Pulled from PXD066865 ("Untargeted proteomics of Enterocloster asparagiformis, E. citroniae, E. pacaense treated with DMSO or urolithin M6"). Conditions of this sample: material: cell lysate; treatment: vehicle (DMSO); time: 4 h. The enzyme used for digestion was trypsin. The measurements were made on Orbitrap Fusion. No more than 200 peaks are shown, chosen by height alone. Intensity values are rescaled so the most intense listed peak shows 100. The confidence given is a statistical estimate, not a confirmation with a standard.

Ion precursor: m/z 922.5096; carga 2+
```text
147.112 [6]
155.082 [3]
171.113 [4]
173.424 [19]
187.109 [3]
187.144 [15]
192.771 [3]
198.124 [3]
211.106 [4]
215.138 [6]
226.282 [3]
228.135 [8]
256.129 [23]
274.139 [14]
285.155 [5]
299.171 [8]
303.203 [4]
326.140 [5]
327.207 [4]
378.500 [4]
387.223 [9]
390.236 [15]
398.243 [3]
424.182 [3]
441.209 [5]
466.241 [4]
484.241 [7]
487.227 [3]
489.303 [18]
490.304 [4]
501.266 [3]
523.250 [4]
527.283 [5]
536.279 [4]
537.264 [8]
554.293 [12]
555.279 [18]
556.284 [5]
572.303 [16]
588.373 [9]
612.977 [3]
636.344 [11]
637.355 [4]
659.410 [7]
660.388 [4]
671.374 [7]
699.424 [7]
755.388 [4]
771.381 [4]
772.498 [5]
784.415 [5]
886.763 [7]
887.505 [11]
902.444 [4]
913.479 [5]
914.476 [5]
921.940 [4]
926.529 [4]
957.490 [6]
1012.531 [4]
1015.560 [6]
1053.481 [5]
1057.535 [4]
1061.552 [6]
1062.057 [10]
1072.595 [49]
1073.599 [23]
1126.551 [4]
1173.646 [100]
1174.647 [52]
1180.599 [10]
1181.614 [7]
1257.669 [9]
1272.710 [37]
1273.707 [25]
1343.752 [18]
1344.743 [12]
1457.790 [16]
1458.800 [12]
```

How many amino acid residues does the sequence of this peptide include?
19 residues in total.

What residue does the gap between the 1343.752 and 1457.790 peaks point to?
The spacing of 114.038 matches asparagine (N), whose residue mass is 114.043.

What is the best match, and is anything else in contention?
SSVLNAVTGQDLAVVSGVK
Match confidence: 99%

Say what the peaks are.
1173.646: y12 | 1174.647: y12 isotope | 1072.595: y11 | 1272.710: y13 | 1273.707: y13 isotope | 256.129: b3-H2O | 1073.599: y11 isotope | 489.303: y5 | 1343.752: y14 | 555.279: b6-NH3 | 1457.790: y15 | 572.303: b6 | 390.236: y4 | 274.139: b3 | 1458.800: y15 isotope | 554.293: b6-H2O | 887.505: y9 | 588.373: y6 | 387.223: b4 | 299.171: int(LNA) | 228.135: int(LN) | 484.241: b5-NH3 | 671.374: b7 | 659.410: y7 | 957.490: b10 | 147.112: y1 | 772.498: y8 | 285.155: int(NAV) | 556.284: b6-NH3 isotope | 490.304: y5 isotope | 303.203: y3 | 171.113: int(AV) | 755.388: b8-NH3 | 501.266: b5 | 187.109: int(SV)

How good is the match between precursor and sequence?
Since the calculated m/z is 922.5098, the error works out to -0.2 ppm.

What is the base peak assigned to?
m/z 1173.646 is assigned as y12, that is, the last 12 residues (TGQDLAVVSGVK), charge 1+.

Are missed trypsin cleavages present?
No site was missed.

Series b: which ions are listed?
b3, b4, b5, b6, b7 and b10.